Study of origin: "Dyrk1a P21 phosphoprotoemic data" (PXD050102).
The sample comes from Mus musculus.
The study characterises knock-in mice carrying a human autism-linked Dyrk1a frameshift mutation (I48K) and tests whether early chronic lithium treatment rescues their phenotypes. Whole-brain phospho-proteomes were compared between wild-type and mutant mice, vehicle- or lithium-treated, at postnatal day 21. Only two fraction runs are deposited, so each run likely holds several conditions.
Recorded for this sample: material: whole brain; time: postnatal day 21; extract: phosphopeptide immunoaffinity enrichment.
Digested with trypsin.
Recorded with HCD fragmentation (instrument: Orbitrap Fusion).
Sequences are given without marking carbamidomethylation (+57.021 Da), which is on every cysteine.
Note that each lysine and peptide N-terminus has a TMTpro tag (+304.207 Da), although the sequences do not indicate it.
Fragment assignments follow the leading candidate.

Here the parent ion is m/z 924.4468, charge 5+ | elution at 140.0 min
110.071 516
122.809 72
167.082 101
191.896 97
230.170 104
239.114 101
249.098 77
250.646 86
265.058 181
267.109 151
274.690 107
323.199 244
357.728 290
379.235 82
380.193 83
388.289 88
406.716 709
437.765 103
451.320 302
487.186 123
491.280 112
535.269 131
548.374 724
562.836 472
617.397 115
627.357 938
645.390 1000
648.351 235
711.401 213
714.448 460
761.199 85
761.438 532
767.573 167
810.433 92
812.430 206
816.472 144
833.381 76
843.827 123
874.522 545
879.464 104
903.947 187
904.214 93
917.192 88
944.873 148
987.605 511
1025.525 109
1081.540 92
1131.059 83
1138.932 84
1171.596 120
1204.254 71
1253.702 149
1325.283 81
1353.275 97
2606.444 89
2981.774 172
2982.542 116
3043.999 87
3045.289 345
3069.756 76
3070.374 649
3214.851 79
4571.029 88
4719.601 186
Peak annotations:
b8++ 627.357
y2 548.374
y4++ 406.716
b5 874.522
b4 761.438
immonium H 110.071
b6 987.605
b7++ 562.836
y4-H3PO4 714.448
y1 451.320
y4-H3PO4++ 357.728
b3 648.351
b10++ 711.401
y4 812.430
int PS(ph) 265.058
int HE 267.109
b8 1253.702
b12++ 816.472
b2 535.269
b18+++ 843.827
y3-H3PO4 617.397
y2++ 274.690
int HE-CO 239.114
int IHE 380.193
int PAPL 379.235
int HE-H2O 249.098
Sequence: DDILIIHEPAPLPGPVKDHT(ph)T(ph)PS(ph)ENGDVPS(ph)PK (confidence 70%)